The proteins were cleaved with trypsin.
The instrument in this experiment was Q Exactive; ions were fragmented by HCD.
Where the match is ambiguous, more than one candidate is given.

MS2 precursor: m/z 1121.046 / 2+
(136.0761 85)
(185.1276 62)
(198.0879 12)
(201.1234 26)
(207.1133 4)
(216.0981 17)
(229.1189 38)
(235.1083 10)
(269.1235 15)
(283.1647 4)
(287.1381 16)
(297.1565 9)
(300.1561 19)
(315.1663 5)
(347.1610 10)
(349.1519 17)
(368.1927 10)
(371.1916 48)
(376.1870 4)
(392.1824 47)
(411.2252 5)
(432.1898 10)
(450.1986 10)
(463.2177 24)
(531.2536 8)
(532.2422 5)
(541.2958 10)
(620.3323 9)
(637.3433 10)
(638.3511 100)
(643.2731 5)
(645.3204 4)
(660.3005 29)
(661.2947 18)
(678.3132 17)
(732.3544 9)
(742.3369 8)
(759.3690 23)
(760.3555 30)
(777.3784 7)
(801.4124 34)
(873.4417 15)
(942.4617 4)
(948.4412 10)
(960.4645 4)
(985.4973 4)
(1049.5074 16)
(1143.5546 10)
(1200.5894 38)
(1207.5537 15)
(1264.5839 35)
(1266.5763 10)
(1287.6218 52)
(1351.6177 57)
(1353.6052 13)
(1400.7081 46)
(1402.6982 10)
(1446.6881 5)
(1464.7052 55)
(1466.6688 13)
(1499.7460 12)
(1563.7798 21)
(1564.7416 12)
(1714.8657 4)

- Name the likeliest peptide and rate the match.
  1) DLYANTVLSGGTTM[Oxidation]YPGIADR[Label:13C(6)15N(4)] (0.99)

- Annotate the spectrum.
  136.0761 Y immonium; 185.1276 y1; 198.0879 NT-18 internal; 201.1234 a2; 207.1133 YA-28 internal; 216.0981 NT internal; 229.1189 b2; 235.1083 YA internal; 297.1565 NTV-18 internal; 300.1561 y2; 315.1663 NTV internal; 349.1519 YAN internal; 371.1916 y3; 392.1824 b3; 450.1986 YANT internal; 463.2177 b4; 541.2958 y5; 620.3323 y6-18; 638.3511 y6; 660.3005 b6-18; 661.2947 b6-17; 678.3132 b6; 759.3690 b7-18; 760.3555 b7-17; 777.3784 b7; 801.4124 y7; 873.4417 b8-17; 948.4412 y8; 960.4645 b9-17; 985.4973 y9-64; 1049.5074 y9; 1200.5894 y12-64; 1207.5537 y11; 1264.5839 y12; 1287.6218 y13-64; 1351.6177 y13; 1400.7081 y14-64; 1446.6881 y14-18; 1464.7052 y14; 1563.7798 y15; 1714.8657 y17-64

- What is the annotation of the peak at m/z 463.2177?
  The peak at m/z 463.2177 comes from b4, that is, the first 4 residues (DLYA), charge 1+.

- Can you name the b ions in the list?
  b2, b3, b4, b6 and b7.

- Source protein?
  Actin, cytoplasmic 2 (ACTG1, P63261, Homo sapiens), residues 292 to 312; the same sequence is also encoded elsewhere (other genes: 1).